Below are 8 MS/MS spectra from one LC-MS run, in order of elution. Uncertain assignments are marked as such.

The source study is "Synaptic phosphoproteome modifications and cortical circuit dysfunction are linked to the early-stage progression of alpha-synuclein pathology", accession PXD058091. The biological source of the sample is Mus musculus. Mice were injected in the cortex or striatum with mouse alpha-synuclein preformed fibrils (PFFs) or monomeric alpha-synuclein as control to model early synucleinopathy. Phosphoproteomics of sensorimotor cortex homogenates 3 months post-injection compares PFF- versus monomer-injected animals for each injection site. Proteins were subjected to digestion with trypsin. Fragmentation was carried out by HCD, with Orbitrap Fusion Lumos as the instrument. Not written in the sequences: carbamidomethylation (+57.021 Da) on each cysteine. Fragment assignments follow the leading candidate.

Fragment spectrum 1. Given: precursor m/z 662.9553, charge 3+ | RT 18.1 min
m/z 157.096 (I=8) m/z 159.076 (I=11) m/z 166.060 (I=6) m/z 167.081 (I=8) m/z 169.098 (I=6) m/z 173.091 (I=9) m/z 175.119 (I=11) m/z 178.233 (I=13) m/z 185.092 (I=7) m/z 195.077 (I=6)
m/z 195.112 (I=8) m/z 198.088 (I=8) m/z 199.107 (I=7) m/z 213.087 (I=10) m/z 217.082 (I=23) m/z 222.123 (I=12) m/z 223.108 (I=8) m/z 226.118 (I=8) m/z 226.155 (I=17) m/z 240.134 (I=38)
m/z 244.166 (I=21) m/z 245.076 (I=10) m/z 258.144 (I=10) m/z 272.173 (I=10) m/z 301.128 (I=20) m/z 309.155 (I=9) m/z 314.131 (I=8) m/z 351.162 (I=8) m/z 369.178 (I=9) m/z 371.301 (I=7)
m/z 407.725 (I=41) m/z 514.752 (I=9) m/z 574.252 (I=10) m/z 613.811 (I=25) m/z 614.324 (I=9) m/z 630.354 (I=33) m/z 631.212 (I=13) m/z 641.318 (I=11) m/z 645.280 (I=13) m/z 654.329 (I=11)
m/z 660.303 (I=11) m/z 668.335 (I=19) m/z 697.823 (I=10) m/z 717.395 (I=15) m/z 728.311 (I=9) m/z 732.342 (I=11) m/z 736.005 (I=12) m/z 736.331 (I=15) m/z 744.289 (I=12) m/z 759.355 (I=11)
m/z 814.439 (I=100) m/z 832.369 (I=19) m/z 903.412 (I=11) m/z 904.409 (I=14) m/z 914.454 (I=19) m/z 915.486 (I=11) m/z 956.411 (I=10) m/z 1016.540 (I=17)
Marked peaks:
159.076: b2
226.118: int PGA
407.725: y8++
631.212: b6-H3PO4
717.395: y7
744.289: b7-H3PO4
814.439: y8
915.486: y9
1016.540: y10
Interpretation: SAS[+79.9663]QDCIETTPGAQEGKK
How sure: 60%
Other contenders: S[+79.9663]ASQDCIETTPGAQEGKK (prob. 25%)
From protein: Amyloid-beta A4 precursor protein-binding family A member 2 (Apba2, P98084); Neutral mass: 1985.844 Da

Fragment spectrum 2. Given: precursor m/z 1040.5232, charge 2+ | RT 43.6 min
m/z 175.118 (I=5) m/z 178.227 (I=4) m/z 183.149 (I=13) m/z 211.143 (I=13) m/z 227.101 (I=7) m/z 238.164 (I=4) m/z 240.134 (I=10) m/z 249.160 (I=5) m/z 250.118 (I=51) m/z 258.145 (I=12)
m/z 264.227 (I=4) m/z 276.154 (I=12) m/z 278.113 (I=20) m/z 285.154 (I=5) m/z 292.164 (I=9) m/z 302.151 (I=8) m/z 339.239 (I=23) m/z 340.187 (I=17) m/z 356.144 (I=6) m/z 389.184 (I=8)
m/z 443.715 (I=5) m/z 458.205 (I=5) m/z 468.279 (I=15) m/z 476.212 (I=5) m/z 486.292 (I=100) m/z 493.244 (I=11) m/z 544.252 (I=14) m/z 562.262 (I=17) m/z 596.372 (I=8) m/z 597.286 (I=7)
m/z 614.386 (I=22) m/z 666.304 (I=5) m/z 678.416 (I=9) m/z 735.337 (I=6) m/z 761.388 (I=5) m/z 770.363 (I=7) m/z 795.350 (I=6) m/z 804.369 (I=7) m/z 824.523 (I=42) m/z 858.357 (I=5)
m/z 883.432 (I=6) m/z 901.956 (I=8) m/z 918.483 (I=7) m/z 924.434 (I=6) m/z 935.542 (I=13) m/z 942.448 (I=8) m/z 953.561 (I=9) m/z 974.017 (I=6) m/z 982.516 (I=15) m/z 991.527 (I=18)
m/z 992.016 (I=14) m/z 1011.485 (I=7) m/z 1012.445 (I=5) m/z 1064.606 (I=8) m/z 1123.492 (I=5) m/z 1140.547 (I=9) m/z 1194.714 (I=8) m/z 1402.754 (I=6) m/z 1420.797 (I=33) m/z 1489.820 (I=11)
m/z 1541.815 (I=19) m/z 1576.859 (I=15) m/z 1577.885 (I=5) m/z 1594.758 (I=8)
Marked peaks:
183.149: int PI-CO
211.143: int PI
227.101: int PE
250.118: a2
258.145: y2-H2O
276.154: y2
278.113: b2
292.164: int YK
339.239: int PIK
340.187: int PEI
389.184: b3-NH3
468.279: y4-H2O
476.212: b4-NH3
486.292: y4
493.244: b4
562.262: b5-H3PO4
596.372: y5-H2O
597.286: int PEIQE
614.386: y5
678.416: int PIKPLE
824.523: y7
901.956: y15++
918.483: b16-H3PO4++
935.542: y8-H2O
953.561: y8
991.527: prec-H3PO4++
1064.606: y9-NH3
1194.714: y10
1420.797: y12
1489.820: y13-H3PO4
1576.859: y14-H3PO4
1594.758: b13
Interpretation: NYKSS[+79.9663]PEIQEPIKPLEK
How sure: 99%
Modifications: phosphorylation on S5; Backbone bonds with an ion: 9 of 16; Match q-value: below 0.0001; From protein: RAB11-binding protein RELCH (Relch, Q148V7); Neutral mass: 2079.032 Da

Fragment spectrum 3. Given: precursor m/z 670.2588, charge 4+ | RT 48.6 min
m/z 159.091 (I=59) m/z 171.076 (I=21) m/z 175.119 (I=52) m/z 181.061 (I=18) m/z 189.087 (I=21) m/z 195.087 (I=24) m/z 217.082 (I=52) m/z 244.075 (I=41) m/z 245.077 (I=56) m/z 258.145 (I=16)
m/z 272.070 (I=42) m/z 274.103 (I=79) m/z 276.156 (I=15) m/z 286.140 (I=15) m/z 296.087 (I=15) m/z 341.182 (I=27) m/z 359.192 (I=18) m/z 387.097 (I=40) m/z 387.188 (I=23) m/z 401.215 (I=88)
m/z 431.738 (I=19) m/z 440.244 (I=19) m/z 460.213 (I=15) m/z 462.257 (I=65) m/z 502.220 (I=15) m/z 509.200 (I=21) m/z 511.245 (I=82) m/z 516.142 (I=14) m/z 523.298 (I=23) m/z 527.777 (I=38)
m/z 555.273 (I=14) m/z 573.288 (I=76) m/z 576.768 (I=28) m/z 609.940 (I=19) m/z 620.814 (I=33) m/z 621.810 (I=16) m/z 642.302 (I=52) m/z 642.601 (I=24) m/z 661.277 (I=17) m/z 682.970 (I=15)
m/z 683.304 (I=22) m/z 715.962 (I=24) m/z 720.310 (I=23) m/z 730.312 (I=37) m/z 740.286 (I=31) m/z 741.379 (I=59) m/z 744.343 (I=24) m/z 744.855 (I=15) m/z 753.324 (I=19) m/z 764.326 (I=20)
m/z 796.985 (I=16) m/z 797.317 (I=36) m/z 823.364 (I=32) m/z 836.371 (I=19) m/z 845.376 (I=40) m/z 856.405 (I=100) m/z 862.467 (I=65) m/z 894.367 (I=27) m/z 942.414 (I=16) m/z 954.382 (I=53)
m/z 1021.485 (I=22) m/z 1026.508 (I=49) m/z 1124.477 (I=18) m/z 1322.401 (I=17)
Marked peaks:
159.091: imm(W)
175.119: y1
272.070: b2-H2O
387.097: b3-H2O
401.215: y3
462.257: y8-H3PO4++
511.245: y8++
516.142: b4-H2O
527.777: y9-H3PO4++
576.768: y9++
620.814: y10-H3PO4++
661.277: y16+++
744.343: y12-H3PO4++
796.985: y19+++
797.317: y19+++ iso1
845.376: y14-H3PO4++
894.367: y14++
942.414: y16-H3PO4++
954.382: y15-NH3++
1021.485: y8
1322.401: b11-H2O
Interpretation: ECDEYGHSDSCWMPVRTS[+79.9663]PER
How sure: 85%
Other contenders: ECDEYGHSDSCWMPVRT[+79.9663]SPER (prob. 10%)
Modifications: phosphorylation on S18; Backbone bonds with an ion: 7 of 20; From protein: Protocadherin 7 (Pcdh7, A0A0A6YY83); Neutral mass: 2677.006 Da

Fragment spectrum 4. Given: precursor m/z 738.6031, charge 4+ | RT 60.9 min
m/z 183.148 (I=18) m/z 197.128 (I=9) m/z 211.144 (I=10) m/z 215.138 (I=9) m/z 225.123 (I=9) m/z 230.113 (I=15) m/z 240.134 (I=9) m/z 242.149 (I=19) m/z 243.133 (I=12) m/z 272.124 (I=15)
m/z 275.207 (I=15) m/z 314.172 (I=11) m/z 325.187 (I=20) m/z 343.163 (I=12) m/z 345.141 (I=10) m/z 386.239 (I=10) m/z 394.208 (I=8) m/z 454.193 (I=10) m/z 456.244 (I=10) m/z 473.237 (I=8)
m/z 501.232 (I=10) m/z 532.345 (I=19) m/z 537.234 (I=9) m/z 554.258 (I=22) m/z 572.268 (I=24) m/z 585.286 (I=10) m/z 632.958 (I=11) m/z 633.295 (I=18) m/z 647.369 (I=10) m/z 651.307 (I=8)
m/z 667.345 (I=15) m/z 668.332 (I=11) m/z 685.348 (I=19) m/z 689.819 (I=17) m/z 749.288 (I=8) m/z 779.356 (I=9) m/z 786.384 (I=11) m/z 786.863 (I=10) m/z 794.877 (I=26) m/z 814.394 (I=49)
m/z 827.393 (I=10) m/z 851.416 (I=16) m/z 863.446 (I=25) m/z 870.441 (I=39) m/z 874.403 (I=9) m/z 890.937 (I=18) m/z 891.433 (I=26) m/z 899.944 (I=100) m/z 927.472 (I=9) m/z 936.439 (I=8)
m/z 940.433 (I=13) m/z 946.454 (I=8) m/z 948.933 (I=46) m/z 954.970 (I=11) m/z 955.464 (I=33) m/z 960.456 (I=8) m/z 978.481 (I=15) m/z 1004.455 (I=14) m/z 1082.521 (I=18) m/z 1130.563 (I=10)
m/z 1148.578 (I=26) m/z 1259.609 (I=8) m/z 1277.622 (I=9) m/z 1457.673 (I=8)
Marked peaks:
183.148: int PL-CO
211.144: int PL
215.138: int LE-CO
225.123: int LE-H2O
230.113: b2
242.149: int IQ
243.133: int LE
272.124: int DGV
275.207: y2
314.172: int ALE
325.187: int PLN
343.163: int DGVA
345.141: b3
386.239: y3-H2O
473.237: a5
501.232: b5
532.345: y4
554.258: b6-H2O
572.268: b6
632.958: y16+++
633.295: y16+++ iso1
647.369: y5
667.345: b7-H2O
685.348: b7
749.288: int PLNS[+79.9663]QE
794.877: y14-H3PO4++
814.394: b8
851.416: y15-H3PO4++
863.446: y7
899.944: y16-H3PO4++
927.472: b9
948.933: y16++
960.456: y8-H2O
978.481: y8
1004.455: y17-NH3++
1130.563: y10-H2O
1148.578: y10
1259.609: y11-H2O
1277.622: y11
Interpretation: TQDGVALEIQPLNS[+79.9663]QEGLDSEDKEKK
How sure: 99%
Modifications: phosphorylation on S14; Backbone bonds with an ion: 15 of 25; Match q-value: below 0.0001; From protein: Plasma membrane calcium-transporting ATPase 4 (Atp2b4, Q6Q477); Neutral mass: 2950.383 Da

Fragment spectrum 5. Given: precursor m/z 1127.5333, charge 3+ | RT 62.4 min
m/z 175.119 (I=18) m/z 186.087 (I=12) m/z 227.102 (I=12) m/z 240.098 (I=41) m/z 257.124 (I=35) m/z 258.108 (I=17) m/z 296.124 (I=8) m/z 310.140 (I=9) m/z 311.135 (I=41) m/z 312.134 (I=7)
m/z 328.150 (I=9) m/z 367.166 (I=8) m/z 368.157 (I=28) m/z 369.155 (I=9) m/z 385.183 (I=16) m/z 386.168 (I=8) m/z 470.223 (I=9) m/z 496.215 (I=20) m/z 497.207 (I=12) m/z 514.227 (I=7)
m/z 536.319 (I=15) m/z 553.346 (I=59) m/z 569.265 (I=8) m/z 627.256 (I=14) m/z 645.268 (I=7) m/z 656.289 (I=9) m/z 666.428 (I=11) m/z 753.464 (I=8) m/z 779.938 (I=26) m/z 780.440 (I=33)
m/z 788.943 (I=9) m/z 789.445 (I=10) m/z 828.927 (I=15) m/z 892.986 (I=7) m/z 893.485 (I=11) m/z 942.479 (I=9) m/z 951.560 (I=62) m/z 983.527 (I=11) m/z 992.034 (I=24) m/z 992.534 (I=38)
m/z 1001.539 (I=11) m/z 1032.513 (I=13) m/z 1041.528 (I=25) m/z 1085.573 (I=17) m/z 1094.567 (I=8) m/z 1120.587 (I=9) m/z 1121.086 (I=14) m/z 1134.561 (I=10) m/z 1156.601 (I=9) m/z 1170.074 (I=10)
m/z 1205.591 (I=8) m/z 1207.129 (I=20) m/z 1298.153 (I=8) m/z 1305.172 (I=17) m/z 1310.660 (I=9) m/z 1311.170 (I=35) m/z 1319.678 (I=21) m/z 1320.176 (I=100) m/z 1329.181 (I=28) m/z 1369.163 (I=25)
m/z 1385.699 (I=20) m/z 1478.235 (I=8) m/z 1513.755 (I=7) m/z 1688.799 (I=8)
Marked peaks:
175.119: y1
186.087: int GQ
227.102: int PE
240.098: b2-H2O
257.124: int QAG
258.108: b2
310.140: int PET-H2O
311.135: b3-H2O
328.150: int PET
368.157: b4-H2O
385.183: int QAGQ
386.168: b4
470.223: int PETAA
496.215: b5-H2O
514.227: b5
536.319: y5-NH3
553.346: y5
627.256: b6-H2O
645.268: b6
666.428: y6
753.464: y7
779.938: y15-H3PO4++
780.440: y15-H3PO4++ iso1
828.927: y15++
892.986: y17-H3PO4++
893.485: y17-H3PO4++ iso1
951.560: y9
992.034: y19-H3PO4++
992.534: y19-H3PO4++ iso1
1032.513: y19-NH3++
1120.587: y22-H3PO4++
1121.086: y22-H3PO4++ iso1
1205.591: y11
1319.678: y26-H3PO4++
Interpretation: EQAGQMPETAAGEPTPEPPRTSS[+79.9663]PTSLPPLAR
How sure: 75%
Other contenders: EQAGQMPETAAGEPTPEPPRTS[+79.9663]SPTSLPPLAR (prob. 15%)
From protein: Eukaryotic translation initiation factor 4 gamma 3 (Eif4g3, Q80XI3); Neutral mass: 3379.578 Da

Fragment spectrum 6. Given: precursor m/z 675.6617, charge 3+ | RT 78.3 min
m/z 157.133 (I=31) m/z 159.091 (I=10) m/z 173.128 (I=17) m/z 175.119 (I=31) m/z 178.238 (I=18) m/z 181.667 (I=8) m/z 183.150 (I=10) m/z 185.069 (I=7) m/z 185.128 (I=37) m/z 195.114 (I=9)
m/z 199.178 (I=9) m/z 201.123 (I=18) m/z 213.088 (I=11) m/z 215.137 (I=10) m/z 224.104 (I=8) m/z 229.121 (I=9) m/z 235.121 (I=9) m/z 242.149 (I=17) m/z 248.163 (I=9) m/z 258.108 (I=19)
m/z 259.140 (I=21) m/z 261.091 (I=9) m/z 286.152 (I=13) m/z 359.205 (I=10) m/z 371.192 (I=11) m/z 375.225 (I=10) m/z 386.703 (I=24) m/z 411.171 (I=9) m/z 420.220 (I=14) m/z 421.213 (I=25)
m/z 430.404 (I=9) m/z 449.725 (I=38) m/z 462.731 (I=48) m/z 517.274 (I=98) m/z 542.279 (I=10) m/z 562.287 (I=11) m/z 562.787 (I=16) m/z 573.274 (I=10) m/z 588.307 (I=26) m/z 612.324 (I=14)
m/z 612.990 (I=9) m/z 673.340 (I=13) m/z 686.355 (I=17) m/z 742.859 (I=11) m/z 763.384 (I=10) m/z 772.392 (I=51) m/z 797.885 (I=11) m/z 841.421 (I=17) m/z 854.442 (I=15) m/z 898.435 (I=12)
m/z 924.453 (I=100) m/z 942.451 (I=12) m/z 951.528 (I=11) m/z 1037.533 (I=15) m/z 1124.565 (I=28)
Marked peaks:
157.133: a2
175.119: y1
185.128: b2
259.140: y5++
371.192: int IQE
386.703: y8++
420.220: y4
421.213: y9-H3PO4++
517.274: y5
588.307: y6
686.355: b6
772.392: y8
841.421: y9-H3PO4
854.442: b8-H2O
Interpretation: LAIQEMVSLTS[+79.9663]PSAPASSR
How sure: 98%
Modifications: phosphorylation on S11; Backbone bonds with an ion: 7 of 18; From protein: Liprin-alpha-3 (Ppfia3, P60469); Neutral mass: 2023.963 Da

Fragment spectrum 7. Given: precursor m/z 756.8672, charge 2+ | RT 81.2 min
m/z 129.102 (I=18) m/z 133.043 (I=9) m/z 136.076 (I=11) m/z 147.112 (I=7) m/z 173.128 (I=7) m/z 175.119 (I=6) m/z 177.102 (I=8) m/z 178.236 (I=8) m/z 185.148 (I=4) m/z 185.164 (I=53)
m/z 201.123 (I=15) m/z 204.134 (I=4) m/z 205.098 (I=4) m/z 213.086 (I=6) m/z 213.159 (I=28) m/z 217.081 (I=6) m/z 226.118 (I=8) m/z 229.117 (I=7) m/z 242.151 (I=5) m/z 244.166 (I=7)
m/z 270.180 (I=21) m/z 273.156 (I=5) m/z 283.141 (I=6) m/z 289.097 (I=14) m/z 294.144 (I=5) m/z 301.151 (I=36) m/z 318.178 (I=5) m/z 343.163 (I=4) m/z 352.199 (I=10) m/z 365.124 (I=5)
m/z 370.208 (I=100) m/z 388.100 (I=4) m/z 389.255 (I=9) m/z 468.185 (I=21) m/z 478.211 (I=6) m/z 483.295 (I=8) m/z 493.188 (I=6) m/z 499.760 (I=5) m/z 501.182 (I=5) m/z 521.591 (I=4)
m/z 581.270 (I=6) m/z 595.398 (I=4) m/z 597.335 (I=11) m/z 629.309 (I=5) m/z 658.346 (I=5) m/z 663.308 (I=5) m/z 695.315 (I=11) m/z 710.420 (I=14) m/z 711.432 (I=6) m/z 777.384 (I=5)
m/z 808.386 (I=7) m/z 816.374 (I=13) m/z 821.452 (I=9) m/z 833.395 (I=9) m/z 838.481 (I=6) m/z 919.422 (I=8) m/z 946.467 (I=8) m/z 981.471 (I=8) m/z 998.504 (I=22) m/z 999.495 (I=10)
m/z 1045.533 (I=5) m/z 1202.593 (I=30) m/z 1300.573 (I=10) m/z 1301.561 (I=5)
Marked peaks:
129.102: y1-H2O
133.043: imm(C(cam))
147.112: y1
177.102: int GF-CO
185.164: a2
204.134: y2
205.098: int GF
213.159: b2
242.151: int QL
270.180: b3
273.156: y3-H3PO4
289.097: int CQ
318.178: int LGF
365.124: int GFC
370.208: y4-H3PO4
468.185: y4
478.211: int LGFC
483.295: y5-H3PO4
493.188: int GFCQ
499.760: y9-H3PO4++
581.270: y5
597.335: y6-H3PO4
658.346: y12-H3PO4++
695.315: y6
710.420: y7-H3PO4
838.481: y8-H3PO4
919.422: y8-NH3
998.504: y9-H3PO4
1202.593: y11-H3PO4
1300.573: y11
Interpretation: VLGFCQLNLPS[+79.9663]GK
How sure: 99%
Modifications: phosphorylation on S11; Backbone bonds with an ion: 7 of 12; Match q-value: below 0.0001; From protein: Sodium/potassium-transporting ATPase subunit alpha-2 (Atp1a2, Q6PIE5); Neutral mass: 1511.720 Da

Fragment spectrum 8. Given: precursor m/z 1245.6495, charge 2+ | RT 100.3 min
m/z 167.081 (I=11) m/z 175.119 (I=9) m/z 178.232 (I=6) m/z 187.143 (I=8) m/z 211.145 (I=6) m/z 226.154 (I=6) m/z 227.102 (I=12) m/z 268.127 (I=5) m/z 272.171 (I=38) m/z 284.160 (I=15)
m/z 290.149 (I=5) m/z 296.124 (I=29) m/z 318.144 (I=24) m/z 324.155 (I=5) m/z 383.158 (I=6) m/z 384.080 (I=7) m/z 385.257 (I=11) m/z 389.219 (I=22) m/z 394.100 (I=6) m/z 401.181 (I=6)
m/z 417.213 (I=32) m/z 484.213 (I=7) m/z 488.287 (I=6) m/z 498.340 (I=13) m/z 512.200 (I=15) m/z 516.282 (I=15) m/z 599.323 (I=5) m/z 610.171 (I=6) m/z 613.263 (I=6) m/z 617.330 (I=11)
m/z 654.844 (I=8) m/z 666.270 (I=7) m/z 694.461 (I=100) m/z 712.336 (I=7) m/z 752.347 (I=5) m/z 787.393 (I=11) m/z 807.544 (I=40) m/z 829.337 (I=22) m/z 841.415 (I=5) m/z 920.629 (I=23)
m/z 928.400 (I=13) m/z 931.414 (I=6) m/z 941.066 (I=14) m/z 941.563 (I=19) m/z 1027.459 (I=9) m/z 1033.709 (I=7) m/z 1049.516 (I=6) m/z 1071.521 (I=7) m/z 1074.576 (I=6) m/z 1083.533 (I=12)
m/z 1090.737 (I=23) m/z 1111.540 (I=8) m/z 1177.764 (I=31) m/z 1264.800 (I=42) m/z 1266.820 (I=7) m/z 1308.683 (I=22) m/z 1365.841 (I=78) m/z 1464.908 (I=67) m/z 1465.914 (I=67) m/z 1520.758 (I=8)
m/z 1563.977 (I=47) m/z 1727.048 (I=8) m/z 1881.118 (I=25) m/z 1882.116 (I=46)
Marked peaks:
175.119: y1
211.145: int LP
227.102: int PE
272.171: y2
318.144: int PGY
324.155: int PEP
383.158: b4-H3PO4
384.080: b3
385.257: y3
394.100: int ES[+79.9663]P
417.213: int PGYV
498.340: y4
512.200: b5-H3PO4
516.282: int PGYVV
610.171: b5
617.330: int PGYVVT
666.270: b7-H3PO4
694.461: y6
807.544: y7
829.337: b8-H3PO4
920.629: y8
928.400: b9-H3PO4
941.066: y18++
941.563: y18++ iso1
1033.709: y9
1090.737: y10
1177.764: y11
1264.800: y12
1365.841: y13
1464.908: y14
1465.914: y14 iso1
1563.977: y15
1727.048: y16
1881.118: y18
1882.116: y18 iso1
Interpretation: SES[+79.9663]PEPGYVVTSSGLLLPVLLPR
How sure: 70%
Other contenders: S[+79.9663]ESPEPGYVVTSSGLLLPVLLPR (prob. 25%)
From protein: Alsin (Als2, Q920R0); Neutral mass: 2489.284 Da